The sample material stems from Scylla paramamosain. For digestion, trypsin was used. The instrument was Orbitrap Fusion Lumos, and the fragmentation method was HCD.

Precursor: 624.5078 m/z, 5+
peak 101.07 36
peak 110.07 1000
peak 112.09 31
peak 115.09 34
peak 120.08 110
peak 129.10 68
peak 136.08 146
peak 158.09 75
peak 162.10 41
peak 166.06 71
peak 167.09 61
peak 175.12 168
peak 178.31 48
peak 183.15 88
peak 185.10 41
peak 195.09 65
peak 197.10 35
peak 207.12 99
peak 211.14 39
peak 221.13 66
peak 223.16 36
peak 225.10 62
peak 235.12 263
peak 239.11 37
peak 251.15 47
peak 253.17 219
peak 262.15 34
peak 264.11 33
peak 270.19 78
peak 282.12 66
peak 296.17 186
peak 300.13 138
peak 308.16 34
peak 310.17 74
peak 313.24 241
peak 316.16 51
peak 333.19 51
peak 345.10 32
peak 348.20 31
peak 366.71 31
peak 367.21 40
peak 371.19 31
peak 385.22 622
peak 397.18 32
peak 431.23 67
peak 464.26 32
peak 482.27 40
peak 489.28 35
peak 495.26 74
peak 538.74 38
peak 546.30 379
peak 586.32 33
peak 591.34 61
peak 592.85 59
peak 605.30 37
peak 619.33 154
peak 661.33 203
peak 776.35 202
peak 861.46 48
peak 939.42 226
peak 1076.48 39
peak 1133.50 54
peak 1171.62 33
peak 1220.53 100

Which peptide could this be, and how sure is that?
IRDPHLEQLSHTFNPLSGHYDDGGVSAR
Certainty: 99%
Other candidates: nothing close

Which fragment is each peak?
110.07 Imm-H | 385.22 b3 | 546.30 y6 | 235.12 internal-PH | 939.42 y9 | 253.17 b2-NH3 | 661.33 y7 | 776.35 y8 | 175.12 y1 | 619.33 b5 | 136.08 Imm-Y | 120.08 Imm-F | 1220.53 y12 | 207.12 internal-PH-CO | 183.15 internal-PL-CO | 270.19 b2 | 158.09 y1-NH3 | 495.26 b8^2+ | 310.17 b5^2+ | 431.23 b7^2+ | 282.12 internal-SGH | 195.09 internal-GH | 225.10 internal-SH | 591.34 a5 | 167.09 internal-GH-CO | 1133.50 y11 | 333.19 y3 | 316.16 y3-NH3 | 861.46 b7 | 251.15 internal-HL | 367.21 b3-H2O | 482.27 b4 | 211.14 internal-PL | 1076.48 y10 | 538.74 y10^2+ | 605.30 internal-PHLEQ | 239.11 internal-HT | 101.07 Imm-Q | 223.16 internal-HL-CO | 197.10 internal-SH-CO | 489.28 y5 | 586.32 b10-H2O^2+ | 1171.62 b10-H2O | 264.11 internal-SGH-H2O | 464.26 b4-H2O | 345.10 internal-DDGG | 371.19 internal-LEQ | 112.09 Imm-R-NH3 | 366.71 b6^2+ | 348.20 internal-PHL

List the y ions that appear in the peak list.
y1, y3, y5, y6, y7, y8, y9, y10, y11 and y12.

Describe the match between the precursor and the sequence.
Compared with the calculated m/z (624.5076), the error amounts to +0.3 ppm.

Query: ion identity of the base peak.
The peak at m/z 110.07 is the ion Imm-H, which here means the immonium ion of histidine.